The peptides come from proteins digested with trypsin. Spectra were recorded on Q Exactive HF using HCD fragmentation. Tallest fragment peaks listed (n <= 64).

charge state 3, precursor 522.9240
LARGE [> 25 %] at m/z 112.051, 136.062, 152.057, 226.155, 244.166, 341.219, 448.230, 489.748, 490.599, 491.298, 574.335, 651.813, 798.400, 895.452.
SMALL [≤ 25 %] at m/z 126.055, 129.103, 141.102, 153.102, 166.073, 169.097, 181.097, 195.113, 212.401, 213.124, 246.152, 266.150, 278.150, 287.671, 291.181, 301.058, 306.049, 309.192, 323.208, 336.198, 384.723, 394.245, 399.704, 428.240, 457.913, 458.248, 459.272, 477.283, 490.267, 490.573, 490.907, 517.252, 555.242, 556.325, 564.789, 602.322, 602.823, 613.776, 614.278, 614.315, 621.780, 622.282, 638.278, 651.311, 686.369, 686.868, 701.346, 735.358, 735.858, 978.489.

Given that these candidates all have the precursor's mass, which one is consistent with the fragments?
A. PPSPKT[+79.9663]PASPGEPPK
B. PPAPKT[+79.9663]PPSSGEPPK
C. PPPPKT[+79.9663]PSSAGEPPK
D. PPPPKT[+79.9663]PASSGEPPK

B, i.e. PPAPKT[+79.9663]PPSSGEPPK.

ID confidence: 0.99
Peak assignments:
  341.219 y3
  448.230 y9 2+
  491.298 b5
  226.155 y2-H2O
  798.400 y8
  489.748 y10-H3PO4 2+
  574.335 b6-H3PO4
  651.813 y12 2+ 13C
  895.452 y9
  490.599 parent-H3PO4 3+ 13C
  244.166 y2
  651.311 y12 2+
  129.103 y1-H2O
  735.858 y14 2+ 13C
  266.150 b3
  701.346 y7
  614.278 b12 2+ 13C
  564.789 b12-H3PO4 2+
  555.242 PPSSGE internal
  169.097 PA internal
  490.267 parent-H3PO4 3+
  336.198 b7-H3PO4 2+
  141.102 PA-CO internal
  735.358 y14 2+
  287.671 b6-H3PO4 2+
  613.776 b12 2+
  686.868 y14-H3PO4 2+ 13C
  490.907 y14 3+ 13C
  195.113 b2
  686.369 y14-H3PO4 2+
  399.704 y8 2+
  490.573 y14 3+
  978.489 y10-H3PO4
  323.208 y3-H2O
  614.315 y6
  517.252 parent-NH3 3+
  602.823 y12-H3PO4 2+ 13C
  246.152 b5 2+
  602.322 y12-H3PO4 2+
  394.245 PAPK internal
  384.723 b8-H3PO4 2+
  428.240 b9-H3PO4 2+